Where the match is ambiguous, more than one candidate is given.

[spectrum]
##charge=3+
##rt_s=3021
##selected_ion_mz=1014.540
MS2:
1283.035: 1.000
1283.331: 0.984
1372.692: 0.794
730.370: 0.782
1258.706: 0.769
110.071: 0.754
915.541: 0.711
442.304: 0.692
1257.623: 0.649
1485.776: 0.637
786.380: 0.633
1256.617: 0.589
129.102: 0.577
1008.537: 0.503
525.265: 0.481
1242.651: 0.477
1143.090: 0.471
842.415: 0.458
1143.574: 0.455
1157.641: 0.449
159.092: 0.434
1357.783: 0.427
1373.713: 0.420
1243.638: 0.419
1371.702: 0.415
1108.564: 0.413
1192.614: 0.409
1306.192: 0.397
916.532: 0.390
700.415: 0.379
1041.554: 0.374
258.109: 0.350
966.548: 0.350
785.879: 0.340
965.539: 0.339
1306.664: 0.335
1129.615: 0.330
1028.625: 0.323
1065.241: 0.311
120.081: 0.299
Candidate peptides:
* TRTELEPENSVWQLVTEISKNGIVAAR via the M+1 peak (prob. 0.90)
Mods: none
Monoisotopic mass: 3039.5989 Da
Intensity explained: 37%
Measured neutral mass: 3040.598 Da (M+1 peak)
Order taken from the database: T1-E6, P7-V11, W12-Q13, S19-K20, N21-R27
Labelled peaks: 700.415 -> y7, 915.541 -> y9 +SK, 1028.625 -> y10 +I, 1157.641 -> y11 +E, 1258.706 -> y12 +T, 1357.783 -> y13 +V, 730.370 -> b6, 1256.617 -> b11, 785.879 -> b13^2+ +WQ, 842.415 -> b14^2+ +L, 1008.537 -> precursor-17^3+, 159.092 -> imm W, 786.380 -> b13^2+ 13C, 1257.623 -> b11 13C

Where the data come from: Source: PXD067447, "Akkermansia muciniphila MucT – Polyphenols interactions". Biological source: Akkermansia muciniphila ATCC BAA-835. The sample: strain: MucT (ATCC BAA-835); material: cells; medium: basal medium; treatment: vehicle control; time: 21 h. The proteins underwent trypsin digestion. Fragmentation by HCD; spectra measured on Orbitrap Exploris 480.